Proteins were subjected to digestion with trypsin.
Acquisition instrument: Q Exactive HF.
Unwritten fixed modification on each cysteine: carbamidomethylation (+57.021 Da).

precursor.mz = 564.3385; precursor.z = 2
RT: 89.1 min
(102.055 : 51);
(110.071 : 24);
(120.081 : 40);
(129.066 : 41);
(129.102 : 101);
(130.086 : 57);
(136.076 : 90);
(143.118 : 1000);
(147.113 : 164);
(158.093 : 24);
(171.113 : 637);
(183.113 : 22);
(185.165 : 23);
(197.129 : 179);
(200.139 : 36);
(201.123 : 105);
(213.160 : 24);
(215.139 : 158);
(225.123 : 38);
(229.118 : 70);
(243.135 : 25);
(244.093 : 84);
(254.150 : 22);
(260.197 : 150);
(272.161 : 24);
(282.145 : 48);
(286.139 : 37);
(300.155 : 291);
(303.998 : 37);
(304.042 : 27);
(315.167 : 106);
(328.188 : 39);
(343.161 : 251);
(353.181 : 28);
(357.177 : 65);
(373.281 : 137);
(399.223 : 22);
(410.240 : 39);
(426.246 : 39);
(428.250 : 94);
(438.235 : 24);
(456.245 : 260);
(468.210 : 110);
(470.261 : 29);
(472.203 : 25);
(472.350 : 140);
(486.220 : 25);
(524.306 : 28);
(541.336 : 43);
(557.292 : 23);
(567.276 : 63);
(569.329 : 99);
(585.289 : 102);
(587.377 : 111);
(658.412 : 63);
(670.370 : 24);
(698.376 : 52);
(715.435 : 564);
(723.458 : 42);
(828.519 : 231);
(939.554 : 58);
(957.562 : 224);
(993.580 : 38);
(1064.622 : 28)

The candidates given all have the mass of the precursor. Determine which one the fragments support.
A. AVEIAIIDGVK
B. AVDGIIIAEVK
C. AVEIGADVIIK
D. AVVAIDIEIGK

Candidate C, AVEIGADVIIK. Totals of matched b and y ions: 6 for A, 7 for B, 12 for C and 4 for D.

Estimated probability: 99%
Fragment assignments: 147.113: y1, 260.197: y2, 373.281: y3, 472.350: y4, 587.377: y5, 658.412: y6, 715.435: y7, 828.519: y8, 957.562: y9, 171.113: b2, 300.155: b3, 470.261: b5, 129.102: y1-18, 130.086: y1-17, 939.554: y9-18, 282.145: b3-18, 143.118: a2, 272.161: a3, 129.066: int(GA), 185.165: int(VI-28), 201.123: int(VE-28), 213.160: int(VI), 215.139: int(EI-28), 225.123: int(EI-18), 229.118: int(VE), 243.135: int(EI), 244.093: int(GAD), 286.139: int(ADV), 328.188: int(DVI), 343.161: int(GADV), 357.177: int(IGAD), 399.223: int(VEIG), 102.055: E immonium